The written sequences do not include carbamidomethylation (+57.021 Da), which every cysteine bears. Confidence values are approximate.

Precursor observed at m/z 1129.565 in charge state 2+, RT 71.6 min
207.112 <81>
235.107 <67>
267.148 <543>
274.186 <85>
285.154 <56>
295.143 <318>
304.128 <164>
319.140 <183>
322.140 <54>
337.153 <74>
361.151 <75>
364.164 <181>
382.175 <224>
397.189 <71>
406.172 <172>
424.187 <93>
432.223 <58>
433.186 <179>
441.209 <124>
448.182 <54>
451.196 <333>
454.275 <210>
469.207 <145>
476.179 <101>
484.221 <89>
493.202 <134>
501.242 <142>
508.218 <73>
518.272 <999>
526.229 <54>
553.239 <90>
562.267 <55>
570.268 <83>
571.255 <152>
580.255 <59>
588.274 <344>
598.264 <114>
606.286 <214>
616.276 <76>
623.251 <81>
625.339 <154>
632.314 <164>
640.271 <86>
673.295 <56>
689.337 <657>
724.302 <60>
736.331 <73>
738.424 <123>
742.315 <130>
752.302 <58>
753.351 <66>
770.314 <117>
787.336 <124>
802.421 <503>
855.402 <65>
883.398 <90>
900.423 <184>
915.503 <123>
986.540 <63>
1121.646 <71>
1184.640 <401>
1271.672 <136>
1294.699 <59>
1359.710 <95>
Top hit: FFSSFGNLSSPTAILGNPM(ox)VR
Certainty: secure
PTMs: oxidation on M19; Monoisotopic mass: 2257.1201 Da; Matched intensity: 72%; Observed mass: 2257.115 Da; Order taken from the database: P11-T12, P18-M19, V20-R21
Assigned peaks: 274.186 y2, 518.272 y4, 632.314 y5, 689.337 y6, 802.421 y7, 915.503 y8, 986.540 y9, 1184.640 y11, 1271.672 y12, 295.143 b2, 382.175 b3, 469.207 b4, 616.276 b5, 673.295 b6, 787.336 b7, 900.423 b8, 454.275 y4-64, 501.242 y4-17, 625.339 y6-64, 738.424 y7-64, 1294.699 y13-64, 364.164 b3-18, 451.196 b4-18, 598.264 b5-18, 770.314 b7-17, 883.398 b8-17, 267.148 a2, 441.209 a4, 207.112 internal-FS-28, 235.107 internal-FS, 285.154 internal-GNL, 304.128 internal-FSS-18, 319.140 internal-FGN, 322.140 internal-FSS, 406.172 internal-SFGN, 432.223 internal-FGNL

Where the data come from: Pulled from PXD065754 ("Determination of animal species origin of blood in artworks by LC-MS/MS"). Recorded for this sample: extract: tryptic peptide digest. Digestion enzyme: trypsin. Which instrument? timsTOF HT.